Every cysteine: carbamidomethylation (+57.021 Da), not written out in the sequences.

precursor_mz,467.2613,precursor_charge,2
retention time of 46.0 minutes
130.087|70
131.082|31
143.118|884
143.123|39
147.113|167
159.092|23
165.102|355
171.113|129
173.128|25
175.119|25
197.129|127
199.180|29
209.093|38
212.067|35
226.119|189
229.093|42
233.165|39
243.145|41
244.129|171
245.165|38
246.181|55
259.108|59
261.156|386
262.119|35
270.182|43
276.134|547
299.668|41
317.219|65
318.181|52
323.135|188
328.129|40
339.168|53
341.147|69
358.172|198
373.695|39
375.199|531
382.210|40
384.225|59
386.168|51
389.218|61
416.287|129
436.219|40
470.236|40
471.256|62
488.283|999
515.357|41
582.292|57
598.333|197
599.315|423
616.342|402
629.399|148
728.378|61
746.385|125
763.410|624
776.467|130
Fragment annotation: 130.087 (y1-NH3); 143.118 (a2); 147.113 (y1); 171.113 (b2); 229.093 (internal NN); 243.145 (y2-H2O); 244.129 (y2-NH3); 261.156 (y2); 276.134 (internal FQ); 318.181 (b3); 358.172 (y3-NH3); 373.695 (y6-NH3^2+); 375.199 (y3); 382.210 (y6^2+); 389.218 (internal FQL); 470.236 (internal QLNN); 471.256 (y4-NH3); 488.283 (y4); 599.315 (y5-NH3); 616.342 (y5); 746.385 (y6-NH3); 763.410 (y6)
Best candidate: AVFQLNNK
Match confidence: 99%
Also possible: -
Modifications: none
Formula: C42H68N12O12
Calculated monoisotopic mass: 932.5080 Da
Precursor error: +0.1 ppm
Explained intensity: 70%
Backbone bonds with an ion: 6 of 7
Taxon: Mus musculus
Observed mass: 932.508 Da

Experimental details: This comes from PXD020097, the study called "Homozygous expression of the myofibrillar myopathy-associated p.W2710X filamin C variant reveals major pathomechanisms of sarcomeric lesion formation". The origin of the sample is Mus musculus. The sample: material: soleus muscle fiber sarcoplasm, laser-microdissected; extract: tryptic digest. Proteins were proteolysed with trypsin. What were the spectra measured on? Q Exactive.